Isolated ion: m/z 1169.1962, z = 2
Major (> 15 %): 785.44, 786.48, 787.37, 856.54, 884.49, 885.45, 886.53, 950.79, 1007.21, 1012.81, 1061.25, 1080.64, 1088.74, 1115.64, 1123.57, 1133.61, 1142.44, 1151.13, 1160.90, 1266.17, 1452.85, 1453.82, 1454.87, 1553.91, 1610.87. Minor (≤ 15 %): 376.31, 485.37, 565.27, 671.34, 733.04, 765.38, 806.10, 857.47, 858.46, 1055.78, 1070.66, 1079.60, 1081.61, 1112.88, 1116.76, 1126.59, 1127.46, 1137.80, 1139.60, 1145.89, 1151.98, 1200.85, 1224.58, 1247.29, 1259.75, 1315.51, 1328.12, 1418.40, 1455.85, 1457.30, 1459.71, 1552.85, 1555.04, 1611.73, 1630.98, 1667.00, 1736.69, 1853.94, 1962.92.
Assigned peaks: 376.31 -> y1 +K[TMT6plex], 765.38 -> y4 +YLI, 1080.64 -> y7 +SN[Deamidated]I, 1453.82 -> y10 +PYI, 1552.85 -> y11 +V, 1667.00 -> y12 +N, 485.37 -> b3 +[TMT6plex]-VGV, 671.34 -> b4 +W, 785.44 -> b5 +N, 884.49 -> b6 +V, 1459.71 -> b11, 1126.59 -> b8-H2O, 1127.46 -> b8-NH3, 856.54 -> a6, 1081.61 -> y7 13C, 1454.87 -> y10 13C
Top candidate: [TMT6plex]-VGVWNVPYISN[Deamidated]IYLIK[TMT6plex] (confidence 0.45); or [TMT6plex]-VGVWN[Deamidated]VPYISNIYLIK[TMT6plex] (confidence 0.25); or [TMT6plex]-VGVWNVPYISNIYLIK[TMT6plex] with an M+1 precursor (confidence 0.10)
Neutral mass: 2336.378 Da

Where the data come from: In terms of species, the sample is from Mus musculus. Enzymatic digestion was performed using trypsin. The measurements used LTQ Orbitrap Velos as the mass spectrometer and CID for fragmentation. The fragment scans are low resolution (about ±0.5 m/z).